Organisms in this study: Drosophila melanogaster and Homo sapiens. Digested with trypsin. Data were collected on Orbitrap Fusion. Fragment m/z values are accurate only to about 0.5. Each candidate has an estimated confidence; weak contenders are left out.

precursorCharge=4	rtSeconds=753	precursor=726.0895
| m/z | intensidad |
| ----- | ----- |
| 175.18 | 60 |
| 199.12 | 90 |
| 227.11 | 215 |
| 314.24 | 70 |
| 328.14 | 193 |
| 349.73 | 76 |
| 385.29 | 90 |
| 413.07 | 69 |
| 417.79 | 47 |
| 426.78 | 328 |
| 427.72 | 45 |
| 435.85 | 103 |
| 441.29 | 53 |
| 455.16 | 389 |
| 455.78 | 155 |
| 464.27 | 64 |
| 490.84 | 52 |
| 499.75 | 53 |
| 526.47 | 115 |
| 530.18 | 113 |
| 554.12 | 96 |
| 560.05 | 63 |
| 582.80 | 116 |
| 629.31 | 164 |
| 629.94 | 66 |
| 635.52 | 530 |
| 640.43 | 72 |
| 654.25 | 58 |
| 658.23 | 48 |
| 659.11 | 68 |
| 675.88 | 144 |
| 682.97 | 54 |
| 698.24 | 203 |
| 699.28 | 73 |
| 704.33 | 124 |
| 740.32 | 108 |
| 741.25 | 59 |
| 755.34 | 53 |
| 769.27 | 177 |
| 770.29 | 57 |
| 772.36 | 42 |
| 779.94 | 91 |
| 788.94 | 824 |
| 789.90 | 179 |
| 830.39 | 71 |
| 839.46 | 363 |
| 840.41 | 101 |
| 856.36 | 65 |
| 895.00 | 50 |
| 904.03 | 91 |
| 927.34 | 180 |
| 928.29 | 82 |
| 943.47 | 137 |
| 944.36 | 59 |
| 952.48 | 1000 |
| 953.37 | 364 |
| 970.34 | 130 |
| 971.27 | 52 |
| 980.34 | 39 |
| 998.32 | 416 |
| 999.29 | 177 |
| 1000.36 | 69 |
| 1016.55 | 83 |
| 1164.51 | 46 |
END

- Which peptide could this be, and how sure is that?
  RDEEPAATGAPETPEADGGGHTTSHAALR (0.99)

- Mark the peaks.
  y1 at 175.18; b5^2 at 314.24; y6^2 at 328.14; b6^2 at 349.73; b7^2 at 385.29; b8^2 at 435.85; b9^2 at 464.27; b10^2 at 499.75; y16^3 at 526.47; b4 at 530.18; y12^2 at 582.80; y19^3 at 635.52; y13^2 at 640.43; y6 at 654.25; y14^2 at 675.88; b6 at 698.24; b6 iso1 at 699.28; y15^2 at 740.32; y7 at 755.34; b7 at 769.27; b7 iso1 at 770.29; y16-H2O^2 at 779.94; y16^2 at 788.94; y17-H2O^2 at 830.39; y17^2 at 839.46; y8 at 856.36; y18-H2O^2 at 895.00; y18^2 at 904.03; b9 at 927.34; b9 iso1 at 928.29; y19-H2O^2 at 943.47; y19^2 at 952.48; b10-H2O at 980.34; b10 at 998.32; b10 iso1 at 999.29; y21^2 at 1016.55; y12 at 1164.51

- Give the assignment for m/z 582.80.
  The peak at m/z 582.80 comes from y12^2, that is, the last 12 residues (GGGHTTSHAALR), charge 2+.